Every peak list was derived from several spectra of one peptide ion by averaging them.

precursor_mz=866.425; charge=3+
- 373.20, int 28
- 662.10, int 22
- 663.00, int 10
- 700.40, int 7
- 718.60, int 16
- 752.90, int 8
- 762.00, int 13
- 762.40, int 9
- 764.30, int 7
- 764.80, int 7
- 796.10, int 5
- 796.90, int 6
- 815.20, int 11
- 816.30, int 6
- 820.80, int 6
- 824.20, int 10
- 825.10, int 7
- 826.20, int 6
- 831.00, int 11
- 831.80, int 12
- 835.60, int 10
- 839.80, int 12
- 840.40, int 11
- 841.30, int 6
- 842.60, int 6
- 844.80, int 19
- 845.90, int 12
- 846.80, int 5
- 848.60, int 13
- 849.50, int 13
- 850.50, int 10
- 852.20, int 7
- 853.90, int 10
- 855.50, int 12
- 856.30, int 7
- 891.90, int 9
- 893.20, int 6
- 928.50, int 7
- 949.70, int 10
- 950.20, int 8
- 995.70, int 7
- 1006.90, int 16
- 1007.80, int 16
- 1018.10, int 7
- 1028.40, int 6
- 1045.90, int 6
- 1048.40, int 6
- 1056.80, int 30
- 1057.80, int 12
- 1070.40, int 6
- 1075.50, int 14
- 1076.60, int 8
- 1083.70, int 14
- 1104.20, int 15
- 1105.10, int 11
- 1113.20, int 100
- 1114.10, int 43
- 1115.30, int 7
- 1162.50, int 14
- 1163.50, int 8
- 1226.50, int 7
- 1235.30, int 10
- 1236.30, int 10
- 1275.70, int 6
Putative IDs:
#1 KGMDYLFSQHDLSFLDDVIPEK (confidence 99%)
Mods: none; Formula: C118H177N27O37S; Calculated monoisotopic mass: 2596.2519 Da; Residues the ladder does not order: G2-D4, Y5-F7, S8-Q9, H10-D11, P20-K22
Annotation: 373.20 is y3; 700.40 is y6; 718.60 is b12++; 752.90 is b13-H2O++; 762.00 is b13++; 764.30 is y13++; 835.60 is b14++; 855.50 is b7; 891.90 is b15++; 928.50 is y8; 949.70 is b16++; 1006.90 is b17++; 1056.80 is b18++; 1070.40 is b9; 1075.50 is y9; 1076.60 is y9 M+1; 1083.70 is y18++; 1104.20 is b19-H2O++; 1113.20 is b19++; 1162.50 is y10; 1163.50 is y10 M+1; 1235.30 is y21++; 1275.70 is y11

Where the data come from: The sample was taken from Rattus norvegicus. Fragmentation was carried out by CID. MS2 resolution: low (0.5 m/z tolerance).